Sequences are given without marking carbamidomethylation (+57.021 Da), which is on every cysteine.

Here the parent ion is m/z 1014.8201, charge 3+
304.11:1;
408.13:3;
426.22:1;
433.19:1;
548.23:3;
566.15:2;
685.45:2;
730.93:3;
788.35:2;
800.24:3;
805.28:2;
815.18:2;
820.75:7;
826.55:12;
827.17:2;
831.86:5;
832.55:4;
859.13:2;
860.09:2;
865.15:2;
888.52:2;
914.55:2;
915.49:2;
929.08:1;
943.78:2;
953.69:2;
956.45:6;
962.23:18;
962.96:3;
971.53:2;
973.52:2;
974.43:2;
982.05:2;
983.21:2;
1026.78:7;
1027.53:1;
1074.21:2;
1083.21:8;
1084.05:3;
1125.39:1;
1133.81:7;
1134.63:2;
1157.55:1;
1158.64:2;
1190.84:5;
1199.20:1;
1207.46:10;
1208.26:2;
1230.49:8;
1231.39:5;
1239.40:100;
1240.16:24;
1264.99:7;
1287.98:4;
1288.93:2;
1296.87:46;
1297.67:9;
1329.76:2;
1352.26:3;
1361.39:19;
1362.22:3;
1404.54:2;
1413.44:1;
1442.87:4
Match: GTYEDPNTIEM(ox)LSDRFNENDLQLIAK (confidence 99%)
Monoisotopic mass: 3041.4288 Da; Precursor mass error: +3.2 ppm; Intensity explained: 62%; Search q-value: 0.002; Source protein: Penicillin-binding protein activator LpoB (MXAN_5684, Q1D0K1); Precursor neutral mass: 3041.438 Da; Order not shown by the fragments: G1-Y3, I9-M11, S13-D14, R15-D20, L21-K26
Fragment assignments: 548.23 b5-H2O, 566.15 b5, 685.45 y6, 730.93 y12++, 826.55 y21+++, 831.86 y14++, 888.52 y15++, 962.23 y16++ or y24+++, 973.52 b9-H2O, 974.43 b9-H2O isotope, 1074.21 y18-H2O++, 1083.21 y18++, 1133.81 y19++, 1190.84 y20++, 1230.49 y21-H2O++ or y21-NH3++, 1239.40 y21++, 1296.87 y22++, 1352.26 y23-H2O++, 1361.39 y23++

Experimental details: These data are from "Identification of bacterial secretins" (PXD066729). Recorded for this sample: organism: Oscillatoria lutea; material: cell envelope. Proteins were subjected to digestion with trypsin. Note that the data were acquired on LTQ Orbitrap Elite with CID fragmentation. The fragment scans are low resolution (about ±0.5 m/z).